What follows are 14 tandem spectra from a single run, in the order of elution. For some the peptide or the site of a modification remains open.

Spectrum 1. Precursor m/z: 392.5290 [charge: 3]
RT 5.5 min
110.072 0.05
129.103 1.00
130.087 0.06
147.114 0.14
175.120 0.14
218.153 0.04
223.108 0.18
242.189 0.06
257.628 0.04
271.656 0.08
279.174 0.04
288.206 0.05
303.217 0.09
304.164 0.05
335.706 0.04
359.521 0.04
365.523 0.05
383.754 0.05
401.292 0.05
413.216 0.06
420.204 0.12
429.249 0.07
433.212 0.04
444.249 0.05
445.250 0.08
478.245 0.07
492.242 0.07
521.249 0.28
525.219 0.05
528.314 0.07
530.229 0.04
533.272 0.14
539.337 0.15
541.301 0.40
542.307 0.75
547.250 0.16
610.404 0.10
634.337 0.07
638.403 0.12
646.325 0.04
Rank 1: KM(ox)EHLTMNR
ID confidence: 0.90
Not ruled out: nothing close
Modified residues: oxidation on M2
Explained intensity: 14%
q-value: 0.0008
Neutral mass: 1174.565 Da
Peak identities:
* 175.12 = y1
* 420.20 = y3
* 521.25 = y4
* 634.34 = y5
* 525.22 = b4-NH3
* 110.07 = H immonium

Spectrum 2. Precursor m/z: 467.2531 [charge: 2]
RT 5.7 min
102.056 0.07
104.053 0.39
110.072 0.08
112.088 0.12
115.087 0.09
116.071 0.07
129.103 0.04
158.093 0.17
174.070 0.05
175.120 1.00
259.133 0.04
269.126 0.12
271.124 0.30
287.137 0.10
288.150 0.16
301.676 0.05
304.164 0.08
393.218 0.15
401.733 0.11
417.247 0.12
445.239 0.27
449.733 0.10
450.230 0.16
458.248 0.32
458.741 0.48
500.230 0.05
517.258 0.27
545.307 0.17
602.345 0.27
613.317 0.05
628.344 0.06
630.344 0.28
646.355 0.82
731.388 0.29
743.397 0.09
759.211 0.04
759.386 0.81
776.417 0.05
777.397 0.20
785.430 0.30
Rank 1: MRTQIER
ID confidence: 0.99
Not ruled out: nothing close
Modified residues: none
Explained intensity: 83%
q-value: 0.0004
Neutral mass: 932.492 Da
Peak identities:
* 175.12 = y1
* 304.16 = y2
* 417.25 = y3
* 545.31 = y4
* 646.36 = y5
* 401.73 = y6(2+)
* 288.15 = b2
* 517.26 = b4
* 259.13 = b4(2+)
* 630.34 = b5
* 759.39 = b6
* 158.09 = y1-NH3
* 287.14 = y2-NH3
* 628.34 = y5-H2O
* 785.43 = y6-NH3
* 393.22 = y6-NH3(2+)
* 271.12 = b2-NH3
* 500.23 = b4-NH3
* 613.32 = b5-NH3
* 602.35 = a5
* 731.39 = a6
* 458.25 = p-H2O(2+)
* 458.74 = p-NH3(2+)
* 102.06 = E immonium
* 104.05 = M immonium
* 112.09 = R-NH3 immonium

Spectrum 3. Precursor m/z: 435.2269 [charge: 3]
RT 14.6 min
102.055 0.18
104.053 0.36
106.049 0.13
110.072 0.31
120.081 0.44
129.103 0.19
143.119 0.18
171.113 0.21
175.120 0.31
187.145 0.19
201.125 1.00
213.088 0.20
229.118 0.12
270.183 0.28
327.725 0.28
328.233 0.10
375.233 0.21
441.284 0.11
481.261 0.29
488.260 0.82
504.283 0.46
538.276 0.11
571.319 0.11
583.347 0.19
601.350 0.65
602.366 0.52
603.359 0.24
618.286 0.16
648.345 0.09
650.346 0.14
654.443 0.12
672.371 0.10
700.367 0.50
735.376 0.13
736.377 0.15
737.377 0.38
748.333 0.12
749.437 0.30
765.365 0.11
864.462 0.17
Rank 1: DINPDFPTRTK
ID confidence: 0.99
Not ruled out: nothing close
Modified residues: none
Explained intensity: 29%
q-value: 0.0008
Neutral mass: 1302.659 Da
Peak identities:
* 602.37 = y5
* 749.44 = y6
* 864.46 = y7
* 481.26 = y8(2+)
* 538.28 = y9(2+)
* 229.12 = b2
* 129.10 = y1-H2O
* 201.13 = a2
* 120.08 = F immonium

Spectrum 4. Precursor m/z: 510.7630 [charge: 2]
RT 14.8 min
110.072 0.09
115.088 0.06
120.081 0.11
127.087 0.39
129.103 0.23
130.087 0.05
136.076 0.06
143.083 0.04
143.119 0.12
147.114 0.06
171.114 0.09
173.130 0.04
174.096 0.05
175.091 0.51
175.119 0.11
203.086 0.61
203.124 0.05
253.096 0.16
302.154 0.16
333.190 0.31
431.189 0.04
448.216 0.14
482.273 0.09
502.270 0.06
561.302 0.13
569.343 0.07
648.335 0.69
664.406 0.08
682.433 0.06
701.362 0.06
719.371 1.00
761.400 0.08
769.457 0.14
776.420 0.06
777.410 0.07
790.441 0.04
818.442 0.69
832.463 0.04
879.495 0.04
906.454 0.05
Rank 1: AMVASLDGTR
ID confidence: 0.99
Not ruled out: nothing close
Modified residues: none
Explained intensity: 67%
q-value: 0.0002
Neutral mass: 1019.511 Da
Peak identities:
* 175.12 = y1
* 333.19 = y3
* 448.22 = y4
* 561.30 = y5
* 648.34 = y6
* 719.37 = y7
* 818.44 = y8
* 203.09 = b2
* 302.15 = b3
* 431.19 = y4-NH3
* 701.36 = y7-H2O
* 175.09 = a2
* 143.12 = int. VA-CO
* 171.11 = int. VA

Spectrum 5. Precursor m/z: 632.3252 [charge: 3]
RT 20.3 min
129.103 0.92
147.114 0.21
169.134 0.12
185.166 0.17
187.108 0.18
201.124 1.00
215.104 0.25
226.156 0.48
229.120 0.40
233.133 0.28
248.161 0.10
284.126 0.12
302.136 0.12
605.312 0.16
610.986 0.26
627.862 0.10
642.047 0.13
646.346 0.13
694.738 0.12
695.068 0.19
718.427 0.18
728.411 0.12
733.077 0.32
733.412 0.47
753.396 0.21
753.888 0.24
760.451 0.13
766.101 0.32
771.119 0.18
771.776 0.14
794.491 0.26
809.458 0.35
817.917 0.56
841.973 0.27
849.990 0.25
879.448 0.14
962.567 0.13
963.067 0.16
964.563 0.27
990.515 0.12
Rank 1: M(ox)IEDVLKDSEERMRK
ID confidence: 0.90
Not ruled out: nothing close
Modified residues: oxidation on M1
Explained intensity: 25%
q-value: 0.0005
Neutral mass: 1893.954 Da
Peak identities:
* 147.11 = y1
* 646.35 = y10(2+)
* 753.40 = y12(2+)
* 817.92 = y13(2+)
* 129.10 = y1-H2O
* 233.13 = a2
* 610.99 = p-CH4SO(3+)

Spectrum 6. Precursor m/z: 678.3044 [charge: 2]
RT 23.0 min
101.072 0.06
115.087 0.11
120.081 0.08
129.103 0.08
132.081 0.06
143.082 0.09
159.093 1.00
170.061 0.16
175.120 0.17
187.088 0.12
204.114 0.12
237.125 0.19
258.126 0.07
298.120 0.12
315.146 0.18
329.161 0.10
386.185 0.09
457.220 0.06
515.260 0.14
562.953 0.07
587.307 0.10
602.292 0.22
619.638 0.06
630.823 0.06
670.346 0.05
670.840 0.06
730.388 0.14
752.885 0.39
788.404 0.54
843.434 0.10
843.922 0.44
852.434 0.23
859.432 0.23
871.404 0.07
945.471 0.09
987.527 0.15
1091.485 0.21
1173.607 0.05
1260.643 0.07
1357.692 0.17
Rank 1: TYGYQEEFYR
ID confidence: 0.90
Not ruled out: nothing close
Modified residues: none
Explained intensity: 12%
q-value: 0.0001
Neutral mass: 1354.594 Da
Peak identities:
* 175.12 = y1
* 871.40 = y6
* 1091.49 = y8
* 237.13 = a2
* 101.07 = Q immonium
* 120.08 = F immonium
Probably mixed in: AAWQAFPSWKEKSPQDR, charge 3, m/z 678.01; its peaks: b2 143.08, b3 329.16, b4 457.22, y4 515.26, y5 602.29, y6 730.39, y7 859.43, y8 987.53, y9 1173.61, y11 1357.69

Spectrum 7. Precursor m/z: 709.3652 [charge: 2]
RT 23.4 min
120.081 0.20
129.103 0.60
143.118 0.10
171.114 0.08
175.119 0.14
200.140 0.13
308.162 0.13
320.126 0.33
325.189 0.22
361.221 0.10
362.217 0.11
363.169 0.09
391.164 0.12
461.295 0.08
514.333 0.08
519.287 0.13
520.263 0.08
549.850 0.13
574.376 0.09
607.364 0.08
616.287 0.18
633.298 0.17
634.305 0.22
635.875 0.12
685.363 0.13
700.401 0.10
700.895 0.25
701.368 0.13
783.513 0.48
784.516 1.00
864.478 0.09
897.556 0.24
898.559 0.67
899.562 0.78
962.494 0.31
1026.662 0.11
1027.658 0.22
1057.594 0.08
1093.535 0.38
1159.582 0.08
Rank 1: NPIMSENISGLSR
ID confidence: 0.90
Not ruled out: nothing close
Modified residues: none
Explained intensity: 15%
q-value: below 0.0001
Neutral mass: 1416.716 Da
Peak identities:
* 175.12 = y1
* 519.29 = y5
* 962.49 = y9
* 1093.54 = y10
* 325.19 = b3
* 308.16 = b3-NH3

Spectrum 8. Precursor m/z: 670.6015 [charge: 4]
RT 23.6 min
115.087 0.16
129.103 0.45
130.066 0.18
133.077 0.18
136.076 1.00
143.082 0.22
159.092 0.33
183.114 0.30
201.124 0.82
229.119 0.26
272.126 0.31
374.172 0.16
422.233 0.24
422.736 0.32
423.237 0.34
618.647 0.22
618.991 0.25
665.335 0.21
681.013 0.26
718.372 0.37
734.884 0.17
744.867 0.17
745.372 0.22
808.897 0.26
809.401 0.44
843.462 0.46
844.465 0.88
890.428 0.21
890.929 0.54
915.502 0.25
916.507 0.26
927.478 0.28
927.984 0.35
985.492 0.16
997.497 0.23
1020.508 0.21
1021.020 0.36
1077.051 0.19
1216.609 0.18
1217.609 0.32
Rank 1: AAEAAILADPETREAFAKYQEKEK
ID confidence: 0.60
Not ruled out: something else [0.40]
Neutral mass: 2678.377 Da
Peak identities:
* 927.48 = y15(2+)
* 1020.51 = y17(2+)
* 1077.05 = y18(2+)
* 718.37 = y18(3+)
* 143.08 = b2
* 272.13 = b3
* 129.10 = y1-H2O
* 115.09 = a2
* 136.08 = Y immonium
* 927.98 = y15(2+) iso1

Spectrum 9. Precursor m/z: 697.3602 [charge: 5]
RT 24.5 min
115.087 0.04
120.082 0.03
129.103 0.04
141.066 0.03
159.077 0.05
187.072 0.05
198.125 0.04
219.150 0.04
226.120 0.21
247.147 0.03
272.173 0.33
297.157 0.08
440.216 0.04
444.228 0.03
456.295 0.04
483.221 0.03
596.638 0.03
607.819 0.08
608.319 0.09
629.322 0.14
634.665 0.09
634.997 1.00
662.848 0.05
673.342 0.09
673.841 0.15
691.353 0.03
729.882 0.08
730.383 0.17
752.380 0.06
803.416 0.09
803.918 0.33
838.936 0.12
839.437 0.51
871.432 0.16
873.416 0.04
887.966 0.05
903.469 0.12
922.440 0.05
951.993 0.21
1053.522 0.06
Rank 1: GATEADRAVPVNEVALDPGAGPAPQADLDAKVDPR
ID confidence: 0.60
Not ruled out: something else [0.40]
Neutral mass: 3481.765 Da
Peak identities:
* 272.17 = y2
* 662.85 = y12(2+)
* 839.44 = y17(2+)
* 887.97 = y18(2+)
* 871.43 = b9
* 903.47 = b18(2+)
* 226.12 = int. PGA
* 297.16 = int. APQ
* 440.22 = int. PVNE

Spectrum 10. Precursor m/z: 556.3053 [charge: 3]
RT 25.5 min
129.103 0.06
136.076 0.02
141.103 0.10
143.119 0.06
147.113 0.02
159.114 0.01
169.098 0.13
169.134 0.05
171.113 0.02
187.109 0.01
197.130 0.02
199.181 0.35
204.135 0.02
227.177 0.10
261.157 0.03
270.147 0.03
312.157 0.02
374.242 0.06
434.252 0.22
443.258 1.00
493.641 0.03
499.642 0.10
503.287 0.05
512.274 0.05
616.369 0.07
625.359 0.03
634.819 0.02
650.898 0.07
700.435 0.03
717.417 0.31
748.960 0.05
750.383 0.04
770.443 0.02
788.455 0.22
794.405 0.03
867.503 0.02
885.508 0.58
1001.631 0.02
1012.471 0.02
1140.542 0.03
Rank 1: VSLVKFQDPYESVR
ID confidence: 0.90
Not ruled out: nothing close
Modified residues: none
Explained intensity: 6%
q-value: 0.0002
Neutral mass: 1665.894 Da
Peak identities:
* 750.38 = y6
* 1140.54 = y9
* 634.82 = y10(2+)
* 187.11 = b2
* 169.10 = b2-H2O
* 159.11 = a2
* 136.08 = Y immonium
Probably mixed in: LIPATLELGGK, charge 2, m/z 556.34; its peaks: y1 147.11, y2 204.14, b2 227.18, y3 261.16, y4 374.24, y6 616.37, y7 717.42, y8 788.46, y9 885.51

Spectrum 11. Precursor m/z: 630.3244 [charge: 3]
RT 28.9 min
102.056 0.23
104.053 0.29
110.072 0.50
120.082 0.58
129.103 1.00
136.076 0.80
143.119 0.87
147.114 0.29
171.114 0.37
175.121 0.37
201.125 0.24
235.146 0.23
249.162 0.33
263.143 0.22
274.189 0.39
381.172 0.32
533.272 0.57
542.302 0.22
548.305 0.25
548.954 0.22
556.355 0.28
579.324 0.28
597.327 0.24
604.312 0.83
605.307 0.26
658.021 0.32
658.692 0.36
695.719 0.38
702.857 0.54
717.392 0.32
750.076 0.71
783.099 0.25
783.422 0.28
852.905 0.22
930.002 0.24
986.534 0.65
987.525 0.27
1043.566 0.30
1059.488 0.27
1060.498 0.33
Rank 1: KVMDDQGLGDLLAGSDVR
ID confidence: 0.90
Not ruled out: nothing close
Modified residues: none
Explained intensity: 22%
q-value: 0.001
Neutral mass: 1887.951 Da
Peak identities:
* 175.12 = y1
* 274.19 = y2
* 533.27 = y5
* 604.31 = y6
* 717.39 = y7
* 1059.49 = b10
* 104.05 = M immonium
* 1060.50 = b10 iso1

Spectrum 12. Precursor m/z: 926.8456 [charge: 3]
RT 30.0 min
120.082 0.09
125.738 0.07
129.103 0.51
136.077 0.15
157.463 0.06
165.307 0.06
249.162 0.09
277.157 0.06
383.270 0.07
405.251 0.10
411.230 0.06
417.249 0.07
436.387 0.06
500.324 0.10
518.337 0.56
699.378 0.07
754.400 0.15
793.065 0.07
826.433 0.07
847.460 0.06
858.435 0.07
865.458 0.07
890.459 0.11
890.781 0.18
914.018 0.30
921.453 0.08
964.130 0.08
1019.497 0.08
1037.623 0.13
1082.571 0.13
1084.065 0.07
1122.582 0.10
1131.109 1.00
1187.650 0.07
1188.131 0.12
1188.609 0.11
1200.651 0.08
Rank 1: YLKLPPQIDLSNPVYSKEYIGAAAK
ID confidence: 0.60
Not ruled out: something else [0.40]
Neutral mass: 2777.515 Da
Peak identities:
* 417.25 = y5
* 1200.65 = y11
* 1082.57 = y20(2+)
* 1131.11 = y21(2+)
* 1187.65 = y22(2+)
* 277.16 = b2
* 405.25 = b3
* 518.34 = b4
* 129.10 = y1-H2O
* 847.46 = y16-NH3(2+)
* 1122.58 = y21-NH3(2+)
* 500.32 = b4-H2O
* 249.16 = a2
* 136.08 = Y immonium

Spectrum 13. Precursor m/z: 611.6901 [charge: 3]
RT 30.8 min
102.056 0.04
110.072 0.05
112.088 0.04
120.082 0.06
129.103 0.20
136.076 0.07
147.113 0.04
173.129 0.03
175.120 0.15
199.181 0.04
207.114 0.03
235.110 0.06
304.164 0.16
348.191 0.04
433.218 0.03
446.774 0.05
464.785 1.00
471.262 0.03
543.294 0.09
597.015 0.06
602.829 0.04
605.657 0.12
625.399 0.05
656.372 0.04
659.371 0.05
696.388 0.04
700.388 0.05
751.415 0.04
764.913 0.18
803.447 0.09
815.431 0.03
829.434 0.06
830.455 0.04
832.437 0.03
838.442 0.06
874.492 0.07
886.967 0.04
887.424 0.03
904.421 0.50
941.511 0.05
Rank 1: TALRLGAEEVSIVYRR
ID confidence: 0.60
Not ruled out: something else [0.40]
Neutral mass: 1832.048 Da
Peak identities:
* 175.12 = y1
* 446.77 = y7(2+)
* 696.39 = y12(2+)
* 941.51 = b9
* 471.26 = b9(2+)
* 602.83 = y10-NH3(2+)
* 102.06 = E immonium
* 112.09 = R-NH3 immonium
* 136.08 = Y immonium

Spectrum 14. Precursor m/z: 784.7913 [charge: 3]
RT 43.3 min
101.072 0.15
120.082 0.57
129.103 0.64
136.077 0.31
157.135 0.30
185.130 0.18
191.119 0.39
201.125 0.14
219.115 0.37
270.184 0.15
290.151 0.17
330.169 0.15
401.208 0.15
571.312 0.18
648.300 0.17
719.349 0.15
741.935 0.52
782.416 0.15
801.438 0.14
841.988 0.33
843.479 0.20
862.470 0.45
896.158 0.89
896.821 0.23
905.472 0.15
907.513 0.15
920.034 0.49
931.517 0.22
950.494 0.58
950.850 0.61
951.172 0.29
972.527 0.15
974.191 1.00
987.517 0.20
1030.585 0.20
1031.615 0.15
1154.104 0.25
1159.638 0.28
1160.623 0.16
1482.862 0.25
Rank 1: ALSELGVLSPLLEVDLTKGEIR
ID confidence: 0.90
Not ruled out: nothing close
Modified residues: none
Explained intensity: 28%
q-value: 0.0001
Neutral mass: 2351.352 Da
Peak identities:
* 931.52 = y8
* 1030.59 = y9
* 1159.64 = y10
* 1482.86 = y13
* 741.94 = y13(2+)
* 841.99 = y15(2+)
* 920.03 = y17(2+)
* 185.13 = b2
* 401.21 = b4
* 571.31 = b6
* 157.14 = a2
* 270.18 = int. LGV
* 330.17 = int. LSE

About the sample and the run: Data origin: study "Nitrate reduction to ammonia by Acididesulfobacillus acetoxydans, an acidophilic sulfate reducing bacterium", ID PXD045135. Sample from Acididesulfobacillus acetoxydans. Experimental condition: strain: DSM 29876; material: cells; medium: anoxic basal medium with glycerol and yeast extract; time: mid-exponential phase; treatment: sulfate as electron acceptor (20 mM sulfate). Protease used: trypsin. The measurements used Orbitrap Exploris 480 as the mass spectrometer and HCD for fragmentation.